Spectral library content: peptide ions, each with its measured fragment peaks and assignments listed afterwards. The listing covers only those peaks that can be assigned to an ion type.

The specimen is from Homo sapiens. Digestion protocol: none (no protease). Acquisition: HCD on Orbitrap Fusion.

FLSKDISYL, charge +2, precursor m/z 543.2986
84.0815=23 (K-NH3 immonium) / 86.0972=100 (L/I immonium) / 120.0820=83 (F immonium) / 132.1033=53 (y1) / 136.0771=93 (Y immonium) / 173.1304=22 (int LS-CO) /
201.1257=20 (int LS) / 216.1368=10 (int SK) / 229.1210=6 (int DI) / 233.1676=51 (a2) / 261.1630=28 (b2) / 295.1690=20 (y2) /
331.1656=11 (int SKD) / 444.2511=9 (int LSKD) / 477.7565=6 (b8^2) / 534.3001=10 (precursor-H2O^2) / 534.8016=11 (precursor-H2O^2 13C) / 591.3219=6 (b5) /
704.4070=8 (b6) / 773.4289=9 (b7-H2O) / 791.4400=22 (b7) / 825.4460=49 (y7) / 954.5048=23 (b8)
How sure: 98%

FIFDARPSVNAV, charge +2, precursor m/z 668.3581
118.0862=9 (y1) / 120.0807=86 (F immonium) / 189.1234=8 (y2) / 233.1650=81 (a2) / 261.1599=36 (b2) / 303.1666=8 (y3) /
574.2991=14 (b10^2) / 586.3209=18 (y6) / 609.8176=46 (b11^2) / 659.3522=10 (precursor-H2O^2) / 659.8460=12 (precursor-NH3^2) / 742.4200=8 (y7) /
750.3943=24 (b6) / 813.4581=45 (y8) / 928.4850=24 (y9) / 1033.5511=23 (b9) / 1058.5278=12 (y10-NH3) / 1075.5530=100 (y10) /
1147.5876=15 (b10)
How sure: 99%

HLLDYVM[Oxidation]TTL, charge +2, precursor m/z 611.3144
86.0961=60 (L/I immonium) / 110.0709=42 (H immonium) / 132.1015=22 (y1) / 136.0753=31 (Y immonium) / 223.1550=25 (a2) / 233.1492=23 (y2) /
251.1500=36 (b2) / 479.2621=25 (b4) / 536.7609=100 (b9-H2O^2) / 545.7669=32 (b9^2) / 602.3083=43 (precursor-H2O^2) / 642.3235=32 (b5) /
741.3935=47 (b6) / 989.4791=22 (b8)
How sure: 99%

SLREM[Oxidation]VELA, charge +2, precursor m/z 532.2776
84.0447=10 (E-H2O immonium) / 86.0968=77 (L/I immonium) / 90.0553=6 (y1) / 102.0554=15 (E immonium) / 173.1295=18 (a2) / 201.1245=8 (b2) /
203.1403=33 (y2) / 229.1201=5 (int VE) / 317.1569=6 (b5^2) / 357.2267=4 (b3) / 366.6915=5 (b6^2) / 431.2137=22 (b7^2) /
433.1888=4 (int REM[Oxidation]) / 478.7507=9 (b8-H2O^2) / 486.2708=6 (b4) / 487.7565=72 (b8^2) / 523.2753=7 (precursor-H2O^2) / 569.3095=5 (b5-CH4SO) /
633.3076=29 (b5) / 704.3818=16 (a6) / 732.3762=27 (b6) / 797.4200=23 (b7-CH4SO) / 833.4243=6 (a7) / 861.4194=100 (b7) /
974.5004=5 (b8)
How sure: 99%

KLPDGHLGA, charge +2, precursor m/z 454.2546
84.0807=100 (K-NH3 immonium) / 86.0964=33 (L/I immonium) / 101.1073=11 (a1) / 110.0713=43 (H immonium) / 224.1760=12 (b2-H2O) / 225.1601=6 (b2-NH3) /
242.1866=20 (b2) / 308.1720=6 (int GHL) / 310.1151=10 (int DGH) / 333.6644=14 (y7^2) / 381.2195=5 (b7^2) / 397.2201=5 (y4) /
407.1681=35 (int PDGH) / 409.7306=7 (b8^2) / 445.7415=7 (precursor-NH3^2) / 520.2521=38 (int PDGHL) / 569.2683=9 (y6) / 577.2731=12 (int PDGHLG) /
648.3467=8 (b6) / 666.3210=95 (y7) / 779.4042=17 (y8)
How sure: 99%

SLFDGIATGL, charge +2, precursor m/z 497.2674
86.0964=100 (L/I immonium) / 120.0807=34 (F immonium) / 132.1019=59 (y1) / 145.0972=7 (int AT-CO) / 155.0816=6 (int AT-H2O) / 159.0764=17 (int TG) /
171.1130=9 (y2-H2O) / 173.0922=19 (int AT) / 173.1286=76 (a2) / 189.1235=84 (y2) / 201.1236=29 (b2) / 263.1030=15 (int FD) /
286.1402=6 (int DGI) / 290.1714=32 (y3) / 320.1246=14 (int FDG) / 343.1980=22 (y4-H2O) / 348.1920=7 (b3) / 361.2084=95 (y4) /
463.2184=7 (b4) / 488.2610=14 (precursor-H2O^2) / 502.2302=18 (b5-H2O) / 520.2407=11 (b5) / 605.3298=21 (a6) / 615.3140=25 (b6-H2O) /
633.3246=63 (b6) / 686.3506=7 (b7-H2O) / 704.3617=17 (b7) / 775.3978=14 (y8-H2O) / 787.3978=10 (b8-H2O) / 793.4081=11 (y8) /
805.4083=20 (b8) / 844.4185=14 (b9-H2O) / 862.4302=17 (b9)
How sure: 99%